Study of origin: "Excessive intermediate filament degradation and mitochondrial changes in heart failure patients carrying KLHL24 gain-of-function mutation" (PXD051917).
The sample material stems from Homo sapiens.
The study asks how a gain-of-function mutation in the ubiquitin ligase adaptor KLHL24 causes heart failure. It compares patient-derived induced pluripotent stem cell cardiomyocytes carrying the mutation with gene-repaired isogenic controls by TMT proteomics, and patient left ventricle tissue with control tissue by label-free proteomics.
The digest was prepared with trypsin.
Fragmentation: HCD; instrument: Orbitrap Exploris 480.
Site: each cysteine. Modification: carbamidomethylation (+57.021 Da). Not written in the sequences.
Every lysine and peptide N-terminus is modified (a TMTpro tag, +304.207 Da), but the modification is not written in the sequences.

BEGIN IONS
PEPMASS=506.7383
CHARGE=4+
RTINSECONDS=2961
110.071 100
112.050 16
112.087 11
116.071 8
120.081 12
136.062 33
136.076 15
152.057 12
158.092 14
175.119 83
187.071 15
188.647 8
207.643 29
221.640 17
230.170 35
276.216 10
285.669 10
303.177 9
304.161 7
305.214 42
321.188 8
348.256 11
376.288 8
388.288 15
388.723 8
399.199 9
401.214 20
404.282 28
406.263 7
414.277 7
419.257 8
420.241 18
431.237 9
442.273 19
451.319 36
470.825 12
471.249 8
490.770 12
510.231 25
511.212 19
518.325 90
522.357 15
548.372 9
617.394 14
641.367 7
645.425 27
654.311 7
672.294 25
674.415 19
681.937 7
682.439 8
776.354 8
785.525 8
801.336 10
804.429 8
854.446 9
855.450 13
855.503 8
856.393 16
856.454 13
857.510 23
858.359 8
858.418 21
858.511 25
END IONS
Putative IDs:
#1 HAGAYHCFSEEQGAR	near certain, 99%
Modifications: only the fixed ones; Theoretical neutral mass: 2022.9291 Da; Precursor error: -2.5 ppm; Cleavages seen: 9 of 14; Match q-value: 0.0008; Protein: Semaphorin-4C (SEMA4C, Q9C0C4); Position in protein: 621-635; Organism: Homo sapiens; Observed mass: 2022.924 Da; Order not fixed by the main ion series: A2-G3, C7-F8, S9-E11, G13-A14
Labelled peaks: 110.071 imm(H), 112.087 imm(R-NH3), 120.081 imm(F), 136.076 imm(Y), 158.092 y1-NH3, 175.119 y1, 221.640 b1 2+, 285.669 b3 2+, 303.177 y3, 305.214 cleaved tag, 321.188 b4 2+, 414.277 a1, 431.237 y4, 442.273 b1, 471.249 b6 2+, 641.367 b4, 672.294 y6-NH3, 776.354 y7, 804.429 b5